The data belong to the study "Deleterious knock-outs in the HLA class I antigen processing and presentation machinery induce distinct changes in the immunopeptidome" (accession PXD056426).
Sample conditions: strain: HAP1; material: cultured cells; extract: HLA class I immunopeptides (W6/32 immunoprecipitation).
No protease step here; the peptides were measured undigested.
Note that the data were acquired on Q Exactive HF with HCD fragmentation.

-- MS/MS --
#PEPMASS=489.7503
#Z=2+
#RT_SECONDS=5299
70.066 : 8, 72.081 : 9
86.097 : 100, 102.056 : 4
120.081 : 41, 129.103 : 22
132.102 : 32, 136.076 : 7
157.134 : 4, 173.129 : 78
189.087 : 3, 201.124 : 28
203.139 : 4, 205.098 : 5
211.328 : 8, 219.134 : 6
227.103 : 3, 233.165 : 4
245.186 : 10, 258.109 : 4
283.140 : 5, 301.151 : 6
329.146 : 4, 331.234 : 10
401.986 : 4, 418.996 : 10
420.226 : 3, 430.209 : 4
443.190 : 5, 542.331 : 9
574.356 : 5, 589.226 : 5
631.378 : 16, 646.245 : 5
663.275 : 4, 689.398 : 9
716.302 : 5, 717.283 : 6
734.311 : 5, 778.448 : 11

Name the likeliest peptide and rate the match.
QEANYGALL
How sure: 99%

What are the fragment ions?
86.097 [immonium L/I], 102.056 [immonium E], 132.102 [y1], 136.076 [immonium Y], 245.186 [y2], 258.109 [b2], 301.151 [a3], 329.146 [b3], 443.190 [b4], 589.226 [b5-NH3], 646.245 [b6-NH3], 663.275 [b6], 716.302 [b7-H2O], 717.283 [b7-NH3], 734.311 [b7]

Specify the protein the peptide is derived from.
Receptor activity-modifying protein 1 (RAMP1, O60894), residues 28 to 36.